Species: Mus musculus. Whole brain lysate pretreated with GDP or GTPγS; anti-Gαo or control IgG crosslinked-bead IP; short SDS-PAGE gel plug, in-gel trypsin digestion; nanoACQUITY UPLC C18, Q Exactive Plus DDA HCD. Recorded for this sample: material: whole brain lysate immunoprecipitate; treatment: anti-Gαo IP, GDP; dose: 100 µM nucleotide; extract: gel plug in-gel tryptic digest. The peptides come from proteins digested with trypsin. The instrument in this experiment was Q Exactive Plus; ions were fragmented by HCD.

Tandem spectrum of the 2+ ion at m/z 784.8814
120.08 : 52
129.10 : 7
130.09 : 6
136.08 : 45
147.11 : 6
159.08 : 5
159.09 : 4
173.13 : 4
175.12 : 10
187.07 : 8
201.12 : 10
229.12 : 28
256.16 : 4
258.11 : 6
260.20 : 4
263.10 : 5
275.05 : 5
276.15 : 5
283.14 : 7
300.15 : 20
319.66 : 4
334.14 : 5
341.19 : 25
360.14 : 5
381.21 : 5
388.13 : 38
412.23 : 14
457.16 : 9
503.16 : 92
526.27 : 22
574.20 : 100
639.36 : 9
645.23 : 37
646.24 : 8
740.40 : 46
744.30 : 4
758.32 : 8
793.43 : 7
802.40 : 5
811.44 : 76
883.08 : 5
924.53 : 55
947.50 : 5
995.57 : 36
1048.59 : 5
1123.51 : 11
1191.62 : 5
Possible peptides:
- C[+39.9949]MLDAALATLNAHGK	75%
Measured neutral mass: 1567.748 Da
Ions assigned: 574.20 b5 | 503.16 b4 | 811.44 y8 | 924.53 y9 | 740.40 y7 | 388.13 b3 | 645.23 b6 | 995.57 y10 | 229.12 int LD | 341.19 y3 | 526.27 y5 | 300.15 int LDA | 412.23 y4 | 201.12 int LD-CO | 639.36 y6 | 758.32 b7 | 187.07 int DA | 793.43 y8-H2O | 129.10 y1-H2O | 130.09 y1-NH3 | 258.11 int DAA | 147.11 y1 | 1048.59 y11-H2O | 360.14 a3 | 159.08 int DA-CO | 275.05 b2 | 256.16 int AAL